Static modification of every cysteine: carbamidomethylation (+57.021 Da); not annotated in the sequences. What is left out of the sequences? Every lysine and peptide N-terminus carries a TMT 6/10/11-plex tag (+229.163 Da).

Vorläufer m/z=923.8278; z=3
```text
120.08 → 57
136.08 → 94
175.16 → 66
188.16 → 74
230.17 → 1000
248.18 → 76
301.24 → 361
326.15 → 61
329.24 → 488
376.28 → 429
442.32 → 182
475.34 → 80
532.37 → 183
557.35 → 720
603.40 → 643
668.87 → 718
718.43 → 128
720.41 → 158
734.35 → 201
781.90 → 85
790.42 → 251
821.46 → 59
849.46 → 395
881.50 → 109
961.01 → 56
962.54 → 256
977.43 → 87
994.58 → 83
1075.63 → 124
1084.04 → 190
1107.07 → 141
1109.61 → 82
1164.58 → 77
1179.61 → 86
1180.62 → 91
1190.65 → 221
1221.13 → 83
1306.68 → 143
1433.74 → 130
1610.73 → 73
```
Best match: VIDYELIDQDARDLYDAGVK 99%
Modified residues: only the fixed ones; Mass error: -0.8 ppm; Matched intensity: 88%; Bonds covered: 17 of 19; Protein match: Annexin A2 (ANXA2, P07355); Taxon: Homo sapiens; Neutral mass: 2768.462 Da; Cleavage: one end was not made by the enzyme; Residues the ladder does not order: Q9-D10, A11-R12
Peak assignments: 230.17 -> whole tag, 557.35 -> b3, 668.87 -> y10²⁺, 603.40 -> y4, 329.24 -> b1, 376.28 -> y1, 849.46 -> b5, 301.24 -> a1, 962.54 -> b6, 790.42 -> y12²⁺, 1190.65 -> b8, 1084.04 -> b16²⁺, 532.37 -> y3, 442.32 -> b2, 720.41 -> b4, 1107.07 -> y17²⁺, 1433.74 -> b10, 718.43 -> y5, 1075.63 -> b7, 881.50 -> y6, 136.08 -> Imm-Y, 781.90 -> y12-NH3²⁺, 994.58 -> y7, 1221.13 -> y19²⁺, 1109.61 -> y8, 475.34 -> y2, 1164.58 -> y18²⁺, 821.46 -> a5, 961.01 -> y15²⁺

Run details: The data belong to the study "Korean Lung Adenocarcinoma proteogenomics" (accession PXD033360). The sample under study is from Homo sapiens. Recorded for this sample: material: lung tissue; clinical group: never-smoker lung adenocarcinoma without EGFR or ALK alteration; extract: tryptic peptides, high-pH reversed-phase fraction, global proteome; fraction: 5. Digestion protease: trypsin. The fragmentation method was HCD, and the measurements were made on Q Exactive.